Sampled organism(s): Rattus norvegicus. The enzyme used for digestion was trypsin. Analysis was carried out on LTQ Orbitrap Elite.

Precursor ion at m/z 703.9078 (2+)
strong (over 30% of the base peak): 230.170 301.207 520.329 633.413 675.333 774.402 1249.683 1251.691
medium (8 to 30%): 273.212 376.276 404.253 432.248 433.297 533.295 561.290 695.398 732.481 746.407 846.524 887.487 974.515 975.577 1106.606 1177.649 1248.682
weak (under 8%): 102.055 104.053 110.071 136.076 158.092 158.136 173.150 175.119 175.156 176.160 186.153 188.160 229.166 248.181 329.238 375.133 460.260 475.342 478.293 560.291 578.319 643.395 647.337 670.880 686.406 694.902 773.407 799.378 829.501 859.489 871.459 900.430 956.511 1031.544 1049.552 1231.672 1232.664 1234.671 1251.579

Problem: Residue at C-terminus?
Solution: Lysine (K)

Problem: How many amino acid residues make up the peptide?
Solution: A total of 9 residues.

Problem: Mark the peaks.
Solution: 102.055 immonium E, 104.053 immonium M, 230.170 whole tag, 273.212 a1, 301.207 b1, 375.133 int MEN, 376.276 y1, 404.253 a2, 432.248 b2, 433.297 y2, 520.329 y3, 533.295 a3, 561.290 b3, 633.413 y4, 647.337 a4, 675.333 b4, 694.902 parent-18^2, 695.398 parent-17^2, 732.481 y5, 746.407 a5, 774.402 b5, 829.501 y6-17, 846.524 y6, 859.489 a6, 887.487 b6, 956.511 b7-18, 974.515 b7, 1031.544 b8, 1106.606 y8

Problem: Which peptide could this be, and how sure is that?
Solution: {"[TMT6plex]-AMENVLSGK[TMT6plex]": "99%"}

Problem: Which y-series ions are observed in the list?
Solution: y1, y2, y3, y4, y5, y6 and y8.

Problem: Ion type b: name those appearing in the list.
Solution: b1, b2, b3, b4, b5, b6, b7 and b8.